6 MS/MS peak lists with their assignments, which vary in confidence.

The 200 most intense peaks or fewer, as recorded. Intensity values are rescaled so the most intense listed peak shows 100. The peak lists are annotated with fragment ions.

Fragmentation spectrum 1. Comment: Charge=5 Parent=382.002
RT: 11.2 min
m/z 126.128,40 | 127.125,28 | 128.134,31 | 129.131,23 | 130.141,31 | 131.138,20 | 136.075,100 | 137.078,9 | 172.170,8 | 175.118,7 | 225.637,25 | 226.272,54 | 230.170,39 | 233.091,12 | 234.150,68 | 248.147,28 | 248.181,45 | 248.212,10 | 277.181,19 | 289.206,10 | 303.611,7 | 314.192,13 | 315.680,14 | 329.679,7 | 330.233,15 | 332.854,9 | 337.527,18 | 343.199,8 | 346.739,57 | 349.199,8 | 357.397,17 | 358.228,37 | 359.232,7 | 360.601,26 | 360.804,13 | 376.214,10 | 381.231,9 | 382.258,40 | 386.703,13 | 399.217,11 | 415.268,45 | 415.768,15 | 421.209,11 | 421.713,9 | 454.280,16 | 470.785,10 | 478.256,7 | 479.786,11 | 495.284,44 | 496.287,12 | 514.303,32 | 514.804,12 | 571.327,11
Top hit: no reliable match
Observed mass: 1904.974 Da

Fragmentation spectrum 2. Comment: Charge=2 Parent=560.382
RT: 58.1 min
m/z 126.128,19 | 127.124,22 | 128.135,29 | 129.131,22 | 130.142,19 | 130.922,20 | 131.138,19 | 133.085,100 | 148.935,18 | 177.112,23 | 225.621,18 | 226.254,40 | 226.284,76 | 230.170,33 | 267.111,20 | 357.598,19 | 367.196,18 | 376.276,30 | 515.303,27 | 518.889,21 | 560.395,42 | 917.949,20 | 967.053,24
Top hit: unknown
Observed mass: 1118.749 Da

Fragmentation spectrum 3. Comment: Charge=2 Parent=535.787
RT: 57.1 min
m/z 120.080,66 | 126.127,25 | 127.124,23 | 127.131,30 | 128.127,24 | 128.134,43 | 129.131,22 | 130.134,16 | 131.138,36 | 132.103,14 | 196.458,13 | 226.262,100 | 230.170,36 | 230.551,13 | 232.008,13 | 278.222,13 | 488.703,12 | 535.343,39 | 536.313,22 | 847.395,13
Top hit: unidentified
Observed mass: 1069.559 Da

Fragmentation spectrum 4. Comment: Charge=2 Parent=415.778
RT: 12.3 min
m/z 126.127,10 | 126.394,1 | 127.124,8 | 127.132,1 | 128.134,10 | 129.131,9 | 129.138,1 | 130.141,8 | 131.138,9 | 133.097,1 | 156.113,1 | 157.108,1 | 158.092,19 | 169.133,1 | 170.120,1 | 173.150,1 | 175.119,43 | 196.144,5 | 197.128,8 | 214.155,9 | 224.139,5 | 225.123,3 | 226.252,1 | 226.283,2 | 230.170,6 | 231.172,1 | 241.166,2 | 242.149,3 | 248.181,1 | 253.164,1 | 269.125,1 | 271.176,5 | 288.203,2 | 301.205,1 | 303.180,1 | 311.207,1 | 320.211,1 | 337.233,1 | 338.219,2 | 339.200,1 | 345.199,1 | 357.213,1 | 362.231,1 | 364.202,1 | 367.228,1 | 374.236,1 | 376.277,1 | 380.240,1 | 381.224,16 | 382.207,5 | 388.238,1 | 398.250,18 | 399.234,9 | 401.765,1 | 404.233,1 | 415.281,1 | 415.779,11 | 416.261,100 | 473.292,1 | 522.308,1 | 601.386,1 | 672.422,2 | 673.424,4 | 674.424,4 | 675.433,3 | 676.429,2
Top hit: not identified
Observed mass: 829.541 Da

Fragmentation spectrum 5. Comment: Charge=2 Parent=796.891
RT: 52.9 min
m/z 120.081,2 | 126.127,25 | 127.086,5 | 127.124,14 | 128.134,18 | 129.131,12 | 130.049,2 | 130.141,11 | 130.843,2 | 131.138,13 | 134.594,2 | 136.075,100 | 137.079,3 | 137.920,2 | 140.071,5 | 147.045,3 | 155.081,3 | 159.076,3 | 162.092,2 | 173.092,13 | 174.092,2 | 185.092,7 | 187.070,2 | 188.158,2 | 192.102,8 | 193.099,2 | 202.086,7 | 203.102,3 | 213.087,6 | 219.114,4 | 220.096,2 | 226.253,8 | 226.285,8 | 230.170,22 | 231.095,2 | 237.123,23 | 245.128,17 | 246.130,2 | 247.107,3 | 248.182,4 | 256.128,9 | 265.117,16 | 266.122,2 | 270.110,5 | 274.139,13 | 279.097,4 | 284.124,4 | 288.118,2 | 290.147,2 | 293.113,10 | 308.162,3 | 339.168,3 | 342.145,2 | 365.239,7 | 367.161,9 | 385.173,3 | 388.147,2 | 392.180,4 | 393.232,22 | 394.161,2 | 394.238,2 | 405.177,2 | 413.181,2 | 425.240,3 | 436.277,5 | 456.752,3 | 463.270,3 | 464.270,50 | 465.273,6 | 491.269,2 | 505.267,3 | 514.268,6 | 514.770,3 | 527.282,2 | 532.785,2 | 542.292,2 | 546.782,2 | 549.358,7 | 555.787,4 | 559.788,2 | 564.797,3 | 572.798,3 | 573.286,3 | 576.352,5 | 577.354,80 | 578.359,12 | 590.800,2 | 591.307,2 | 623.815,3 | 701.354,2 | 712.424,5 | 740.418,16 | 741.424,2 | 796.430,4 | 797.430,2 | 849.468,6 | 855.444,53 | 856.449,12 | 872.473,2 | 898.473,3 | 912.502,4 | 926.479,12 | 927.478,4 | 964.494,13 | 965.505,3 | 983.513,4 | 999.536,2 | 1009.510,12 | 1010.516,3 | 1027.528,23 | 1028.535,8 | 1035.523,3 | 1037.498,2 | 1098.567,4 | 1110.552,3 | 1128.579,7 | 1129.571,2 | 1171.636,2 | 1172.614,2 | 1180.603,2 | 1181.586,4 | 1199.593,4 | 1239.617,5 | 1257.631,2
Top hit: no confident match
Observed mass: 1591.767 Da

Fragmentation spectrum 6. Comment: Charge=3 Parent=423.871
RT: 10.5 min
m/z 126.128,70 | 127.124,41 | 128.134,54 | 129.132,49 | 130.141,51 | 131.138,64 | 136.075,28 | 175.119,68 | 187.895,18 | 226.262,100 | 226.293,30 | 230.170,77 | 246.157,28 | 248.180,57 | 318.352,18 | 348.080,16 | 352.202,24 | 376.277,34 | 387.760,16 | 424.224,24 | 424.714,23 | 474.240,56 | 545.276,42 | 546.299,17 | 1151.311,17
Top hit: none found
Observed mass: 1268.591 Da

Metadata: The sample was sourced from Homo sapiens. Conditions of this sample: strain: SaOS-2; material: osteosarcoma cells; tmt mix: MST4 overexpression and empty vector control, three replicates each. Protease used: trypsin. Spectra from Orbitrap Fusion, fragmentation method HCD.